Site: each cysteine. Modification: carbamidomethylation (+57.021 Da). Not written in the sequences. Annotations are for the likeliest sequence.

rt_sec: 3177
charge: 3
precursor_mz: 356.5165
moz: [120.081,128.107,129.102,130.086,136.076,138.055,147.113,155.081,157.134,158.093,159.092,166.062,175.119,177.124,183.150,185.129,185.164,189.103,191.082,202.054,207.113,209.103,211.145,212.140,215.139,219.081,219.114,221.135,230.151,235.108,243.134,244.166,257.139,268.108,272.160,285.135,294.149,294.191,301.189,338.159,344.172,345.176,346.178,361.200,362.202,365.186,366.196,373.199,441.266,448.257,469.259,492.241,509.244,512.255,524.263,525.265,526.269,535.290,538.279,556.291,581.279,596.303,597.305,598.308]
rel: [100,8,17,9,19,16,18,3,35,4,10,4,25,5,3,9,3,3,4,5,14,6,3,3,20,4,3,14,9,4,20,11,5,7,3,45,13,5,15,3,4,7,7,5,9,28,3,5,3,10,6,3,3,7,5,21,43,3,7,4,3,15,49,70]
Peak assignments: 147.113 y1 +K, 294.149 y2 +M[Oxidation], 365.186 y3 +A, 512.255 y4 +F, 285.135 b2 +FH, 469.259 b4 +AI, 556.291 b5 +S, 129.102 y1-H2O, 130.086 y1-NH3, 230.151 y2-CH4SO, 301.189 y3-CH4SO, 448.257 y4-CH4SO, 535.290 y5-CH4SO, 581.279 y5-H2O, 338.159 b3-H2O, 538.279 b5-H2O, 257.139 a2, 441.266 a4, 272.160 AIS internal, 120.081 F immonium
Call: FHAISFAM[Oxidation]K
Match confidence: 0.99
Chemical formula: C50H74N12O12S
Theoretical neutral mass: 1066.5270 Da
Matched intensity: 37%
Cleavages seen: 6 of 8
From protein: CHK kinase-like domain-containing protein (101744771, A0A8R2DNN7)
Location: 181-189
Order not shown by the fragments: F1-H2, A3-I4

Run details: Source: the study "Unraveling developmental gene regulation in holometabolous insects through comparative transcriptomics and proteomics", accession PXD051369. Organism(s): Bombyx mori. Recorded for this sample: material: whole animal; time: pupa, day 3 post-pupation; stage: pupa. Protein cleavage by trypsin. The measurements used Orbitrap Exploris 480 as the mass spectrometer and HCD for fragmentation.